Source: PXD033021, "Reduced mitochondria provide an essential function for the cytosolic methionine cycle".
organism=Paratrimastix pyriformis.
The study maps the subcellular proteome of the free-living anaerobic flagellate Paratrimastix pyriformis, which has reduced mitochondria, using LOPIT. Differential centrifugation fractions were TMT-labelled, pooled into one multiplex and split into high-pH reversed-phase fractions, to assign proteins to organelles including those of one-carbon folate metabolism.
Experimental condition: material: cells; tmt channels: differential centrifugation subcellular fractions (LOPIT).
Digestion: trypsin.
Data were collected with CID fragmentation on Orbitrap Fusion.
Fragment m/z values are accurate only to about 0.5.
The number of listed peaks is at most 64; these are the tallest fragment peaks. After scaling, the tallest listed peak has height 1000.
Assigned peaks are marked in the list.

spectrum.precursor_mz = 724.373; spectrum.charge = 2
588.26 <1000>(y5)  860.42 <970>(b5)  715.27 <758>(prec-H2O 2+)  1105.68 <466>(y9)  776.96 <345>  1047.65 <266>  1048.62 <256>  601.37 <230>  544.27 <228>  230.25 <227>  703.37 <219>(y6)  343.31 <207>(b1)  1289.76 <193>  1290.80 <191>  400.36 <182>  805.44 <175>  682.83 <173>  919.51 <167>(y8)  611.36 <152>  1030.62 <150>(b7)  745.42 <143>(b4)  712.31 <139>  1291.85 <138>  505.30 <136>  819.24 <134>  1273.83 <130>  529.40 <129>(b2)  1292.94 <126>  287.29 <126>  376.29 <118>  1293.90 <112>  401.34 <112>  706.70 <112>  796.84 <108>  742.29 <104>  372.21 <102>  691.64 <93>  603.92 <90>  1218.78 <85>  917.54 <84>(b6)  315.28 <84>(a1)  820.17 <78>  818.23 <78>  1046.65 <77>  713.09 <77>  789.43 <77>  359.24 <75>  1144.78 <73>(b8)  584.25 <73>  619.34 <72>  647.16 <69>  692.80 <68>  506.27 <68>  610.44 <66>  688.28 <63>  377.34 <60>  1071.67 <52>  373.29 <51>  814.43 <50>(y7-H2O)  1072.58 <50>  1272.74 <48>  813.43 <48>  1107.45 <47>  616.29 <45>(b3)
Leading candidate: (+229.16)-IWSEDGLNER
How sure: confident, 99%
Other possibilities: none in contention
Theoretical neutral mass: 1446.7306 Da
Matched intensity: 44%
Cleavages seen: 8 of 9
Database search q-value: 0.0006
Source protein: Uncharacterized protein (PAPYR_310, A0ABQ8UVD8)
Location: 112-121
Protein's organism: Paratrimastix pyriformis
Order taken from the database: E9-R10